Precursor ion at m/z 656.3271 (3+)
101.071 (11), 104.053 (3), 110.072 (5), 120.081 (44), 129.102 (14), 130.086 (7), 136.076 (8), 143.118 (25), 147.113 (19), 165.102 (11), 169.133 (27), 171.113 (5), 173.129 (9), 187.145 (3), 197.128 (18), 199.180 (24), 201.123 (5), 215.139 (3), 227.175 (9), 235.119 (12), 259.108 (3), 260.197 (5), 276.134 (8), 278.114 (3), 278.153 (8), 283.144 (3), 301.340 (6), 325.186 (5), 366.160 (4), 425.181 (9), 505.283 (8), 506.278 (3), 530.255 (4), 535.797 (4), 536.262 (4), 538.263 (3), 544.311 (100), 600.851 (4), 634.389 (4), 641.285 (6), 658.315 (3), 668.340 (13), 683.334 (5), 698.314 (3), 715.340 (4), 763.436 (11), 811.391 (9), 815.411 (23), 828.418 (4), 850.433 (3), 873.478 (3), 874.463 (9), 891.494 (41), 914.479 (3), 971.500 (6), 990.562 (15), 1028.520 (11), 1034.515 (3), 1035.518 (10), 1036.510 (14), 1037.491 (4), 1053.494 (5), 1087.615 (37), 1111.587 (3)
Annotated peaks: y1 (147.113), y2 (278.153), y4 (505.283), y5 (668.340), y6 (815.411), y7 (914.479), y8 (971.500), y9 (1028.520), b2 (171.113), b5 (536.262), b6 (683.334), b7 (811.391), b10 (1053.494), y1-H2O (129.102), y1-NH3 (130.086), a2 (143.118), int. PHM (366.160), int. FYN (425.181), int. FYNI (538.263), int. PHMFQ (641.285), Imm-Q (101.071), Imm-M (104.053), Imm-H (110.072), Imm-F (120.081), Imm-Y (136.076)
ID: GLPHMFQQGGVFYNIMK
Certainty: 0.99
Formula: C91H135N23O22S2
Mass error: +0.1 ppm
Explained intensity: 37%
Bond coverage: 12 of 16
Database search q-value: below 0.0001
From protein: Deubiquitinating protein VCPIP1 (Vcpip1, Q8CDG3)
Position in protein: 912-928
Taxon: Mus musculus
Stretches of unproven order: G1-L2, P3-M5, N14-I15

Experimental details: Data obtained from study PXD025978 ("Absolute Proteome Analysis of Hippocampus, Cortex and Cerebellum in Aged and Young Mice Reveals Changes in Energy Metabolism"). Organism: Mus musculus. Sample details: strain: C57BL/10J; extract: SDS lysate, MED FASP LysC and trypsin digest. Peptides were produced with trypsin as the protease. Data were collected with HCD fragmentation on Q Exactive HF.